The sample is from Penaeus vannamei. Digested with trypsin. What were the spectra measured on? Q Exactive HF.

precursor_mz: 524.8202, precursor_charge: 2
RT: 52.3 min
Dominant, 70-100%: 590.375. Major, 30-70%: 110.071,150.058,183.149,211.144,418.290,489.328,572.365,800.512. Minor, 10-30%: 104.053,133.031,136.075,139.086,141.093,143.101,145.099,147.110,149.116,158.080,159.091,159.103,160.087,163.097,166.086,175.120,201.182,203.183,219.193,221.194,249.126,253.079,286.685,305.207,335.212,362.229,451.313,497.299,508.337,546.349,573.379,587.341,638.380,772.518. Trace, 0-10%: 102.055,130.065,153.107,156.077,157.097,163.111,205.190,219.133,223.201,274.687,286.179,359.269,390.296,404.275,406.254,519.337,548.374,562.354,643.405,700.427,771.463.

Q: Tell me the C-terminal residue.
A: Methionine (M)

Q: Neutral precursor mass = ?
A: By the relation M = (m/z − 1.00728) × 2, M is 1047.626 Da.

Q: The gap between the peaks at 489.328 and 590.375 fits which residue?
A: Subtraction gives 101.047, which matches the residue mass of threonine (T) (101.048).

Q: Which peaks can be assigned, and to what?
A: 150.06 (y1 +M), 249.13 (y2 +V), 418.29 (b1 +[iTRAQ8plex]-L), 489.33 (b2 +A), 590.38 (b3 +T), 800.51 (b5 +PL), 572.37 (b3-18), 390.30 (a1), 772.52 (a5), 104.05 (imm(M))

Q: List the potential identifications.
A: [iTRAQ8plex]-LATPLVM - 95%

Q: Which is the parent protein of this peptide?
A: Trypsin 3 (C7M84_020195, A0A3R7PD60), residues 131 to 137.

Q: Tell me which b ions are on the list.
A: b1, b2, b3 and b5.

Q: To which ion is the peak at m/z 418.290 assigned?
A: You are looking at b1 at m/z 418.290, which corresponds to the first residue (L), charge 1+.